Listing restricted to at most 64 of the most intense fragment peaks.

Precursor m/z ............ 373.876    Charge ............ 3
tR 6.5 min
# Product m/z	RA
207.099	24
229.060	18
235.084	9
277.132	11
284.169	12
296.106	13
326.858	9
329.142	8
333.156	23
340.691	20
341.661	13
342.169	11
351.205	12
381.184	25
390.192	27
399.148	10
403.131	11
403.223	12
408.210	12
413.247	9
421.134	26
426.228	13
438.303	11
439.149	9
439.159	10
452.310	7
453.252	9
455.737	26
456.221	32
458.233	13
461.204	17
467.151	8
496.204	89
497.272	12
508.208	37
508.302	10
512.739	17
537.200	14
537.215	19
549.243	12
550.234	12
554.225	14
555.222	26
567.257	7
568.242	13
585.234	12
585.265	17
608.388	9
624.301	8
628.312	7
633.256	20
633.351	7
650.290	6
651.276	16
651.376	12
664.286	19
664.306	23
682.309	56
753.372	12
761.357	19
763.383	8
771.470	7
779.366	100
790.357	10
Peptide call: IVKPPEGDHK
Match confidence: secure, 99%
Chemical formula: C50H82N14O15 | Theoretical neutral mass: 1118.6084 Da | Share of listed intensity explained: 41% | Bond coverage: 5 of 9 | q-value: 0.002 | From protein: Universal stress protein A-like protein isoform X1 (LOC101491895, A0A1S3EBM6) | Species: Cicer arietinum | Observed mass: 1118.606 Da | Residues the ladder does not order: I1-K3, G7-D8, H9-K10
What each peak is:
y2: 284.169
y6(2+): 341.661
y3-18: 381.184
y7(2+): 390.192
internal PEGD: 399.148
b4: 438.303
internal EGDH: 439.159
y4: 456.221
internal PPEGD: 496.204
y5-18: 567.257
y5-17: 568.242
y5: 585.265
y6-18: 664.306
y6: 682.309
y7-18: 761.357
y7: 779.366

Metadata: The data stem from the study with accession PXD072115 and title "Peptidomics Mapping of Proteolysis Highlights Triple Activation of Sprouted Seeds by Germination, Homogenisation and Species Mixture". The instrument in this experiment was timsTOF Pro.